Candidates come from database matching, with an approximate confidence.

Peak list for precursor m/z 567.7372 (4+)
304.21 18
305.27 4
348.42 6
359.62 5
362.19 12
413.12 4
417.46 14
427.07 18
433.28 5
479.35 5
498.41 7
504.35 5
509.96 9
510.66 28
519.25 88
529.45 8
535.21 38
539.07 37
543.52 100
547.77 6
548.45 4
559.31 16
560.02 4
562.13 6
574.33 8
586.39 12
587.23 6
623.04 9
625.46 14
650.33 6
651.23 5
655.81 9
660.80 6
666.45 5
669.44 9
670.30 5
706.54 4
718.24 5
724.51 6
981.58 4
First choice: (tmt)-QLDHES(ph)DDADREDEER
ID confidence: 99%
PTMs: a TMT 6/10/11-plex tag on the N-terminus and phosphorylation on S6
Error: +0.8 ppm
Share of listed intensity explained: 48%
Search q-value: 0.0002
Protein: DmX-like protein 2 (Dmxl2, Q8BPN8)
Location: 418-433
Species: Mus musculus
Observed mass: 2266.920 Da
Stretches of unproven order: Q1-D3, S6-A9, R11-E12, E15-R16
Labelled peaks: y_2+ = 304.21 | b_4++ = 362.19 | y_6++ or y_10+++ = 417.46 | b_5++ = 427.07 | y_3+ = 433.28 | y_8++ or b_6++ = 510.66 | precursor-H3PO4++++ = 543.52 | y_4+ = 548.45 | b_3+ = 586.39 | b_14-H3PO4+++ = 623.04 | y_10++ or b_8++ = 625.46 | b_14+++ = 655.81 | b_9++ = 660.80 | b_10-H3PO4++ = 669.44 | b_10++ = 718.24 | y_12-H3PO4++ = 724.51

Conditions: The sample comes from Mus musculus. The sample: material: striatum; treatment: L-DOPA; extract: phosphopeptide enrichment (Fe-NTA). Protease used: trypsin. Peptides were fragmented with CID and the spectra were recorded on Orbitrap Fusion. Low-resolution MS/MS; allow 0.5 m/z on fragment masses.